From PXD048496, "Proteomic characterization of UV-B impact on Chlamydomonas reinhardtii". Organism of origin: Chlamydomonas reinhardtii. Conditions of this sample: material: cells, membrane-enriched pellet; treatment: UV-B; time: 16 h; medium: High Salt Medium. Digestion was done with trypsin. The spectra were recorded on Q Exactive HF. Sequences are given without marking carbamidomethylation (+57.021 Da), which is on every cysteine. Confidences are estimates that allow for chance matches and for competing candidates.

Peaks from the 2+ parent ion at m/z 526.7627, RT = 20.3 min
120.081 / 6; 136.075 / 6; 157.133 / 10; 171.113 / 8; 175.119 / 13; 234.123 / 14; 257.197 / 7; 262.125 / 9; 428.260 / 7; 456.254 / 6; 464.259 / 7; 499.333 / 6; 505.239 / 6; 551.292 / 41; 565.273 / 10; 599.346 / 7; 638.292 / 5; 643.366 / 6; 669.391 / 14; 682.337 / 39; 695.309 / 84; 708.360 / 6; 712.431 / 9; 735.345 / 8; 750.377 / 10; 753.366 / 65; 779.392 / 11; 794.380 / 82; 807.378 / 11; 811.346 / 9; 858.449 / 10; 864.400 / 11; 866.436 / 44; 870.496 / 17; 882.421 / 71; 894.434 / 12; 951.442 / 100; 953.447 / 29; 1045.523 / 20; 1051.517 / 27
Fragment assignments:
y1 175.119
y4 464.259
y5 551.292
y6 682.337
y7 753.366
y8 882.421
y9 953.447
b2 171.113
y8-H2O 864.400
immonium F 120.081
Putative peptide: VAEAMSAAFR (prob. 99%)
Formula: C45H73N13O14S
Calculated monoisotopic mass: 1051.5121 Da
Backbone bonds with an ion: 7 of 9
Neutral mass: 1051.511 Da
Stretches of unproven order: A7-F9